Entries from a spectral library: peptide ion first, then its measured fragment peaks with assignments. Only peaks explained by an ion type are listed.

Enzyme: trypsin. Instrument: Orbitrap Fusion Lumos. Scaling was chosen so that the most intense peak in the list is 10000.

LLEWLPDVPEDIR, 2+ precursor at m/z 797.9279
159.091	781 [imm(W)]
175.118	396 [y1]
199.180	1769 [a2]
213.087	335 [internal-PD]
227.175	1909 [b2]
243.133	434 [internal-LE]
272.175	470 [internal-WL-CO]
288.133	350 [internal-EW-CO]
288.202	3906 [y2]
298.118	440 [internal-EW-H2O]
300.170	563 [internal-WL]
312.155	401 [internal-PDV]
316.128	945 [internal-EW]
342.128	215 [internal-PED]
356.217	1727 [b3]
403.228	245 [y3]
411.201	217 [internal-LEW-H2O]
429.212	1462 [internal-LEW]
455.210	142 [internal-PEDI]
514.302	670 [a4]
542.296	977 [b4]
612.303	209 [y5-NH3]
629.324	1273 [y5]
655.381	323 [b5]
728.391	4556 [y6]
923.448	193 [y8-NH3]
940.472	10000 [y8]
1053.558	1644 [y9]
1239.631	749 [y10]
1368.686	151 [y11]
Reliability: 0.99

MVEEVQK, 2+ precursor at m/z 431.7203
101.071	376 [imm(Q)]
102.055	177 [imm(E)]
104.053	3992 [imm(M)]
129.102	1467 [y1-H2O]
130.086	638 [y1-NH3]
147.113	1057 [y1]
201.124	463 [internal-VE-CO]
203.121	10000 [a2]
211.108	352 [internal-VE-H2O]
228.134	928 [internal-VQ]
229.118	878 [internal-VE]
231.097	159 [internal-EE-CO]
231.117	1168 [b2]
241.081	461 [internal-EE-H2O]
257.160	1445 [y2-H2O]
258.144	2454 [y2-NH3]
259.092	1685 [internal-EE]
275.171	1937 [y2]
339.163	164 [internal-EVQ-H2O]
340.149	688 [internal-VEE-H2O]
357.174	427 [internal-EVQ]
358.161	1896 [internal-VEE]
360.157	175 [b3]
374.240	1602 [y3]
457.226	550 [internal-VEEV]
485.274	442 [y4-H2O]
486.223	248 [internal-EEVQ]
489.200	177 [b4]
503.283	1116 [y4]
614.311	1804 [y5-H2O]
632.324	5420 [y5]
731.392	3306 [y6]
Reliability: 0.99

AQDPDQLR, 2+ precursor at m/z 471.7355
172.108	138 [a2]
175.119	555 [y1]
183.076	1516 [b2-NH3]
200.103	1584 [b2]
213.087	168 [internal-DP]
244.093	546 [internal-QD]
288.203	209 [y2]
298.103	527 [b3-NH3]
315.130	619 [b3]
341.145	331 [internal-QDP]
399.234	151 [y3-NH3]
416.261	1697 [y3]
456.171	127 [internal-QDPD]
514.262	149 [y4-NH3]
531.288	557 [y4]
611.314	504 [y5-NH3]
628.340	10000 [y5]
726.344	195 [y6-NH3]
743.367	2739 [y6]
853.414	422 [y7-H2O]
854.399	779 [y7-NH3]
Reliability: 0.99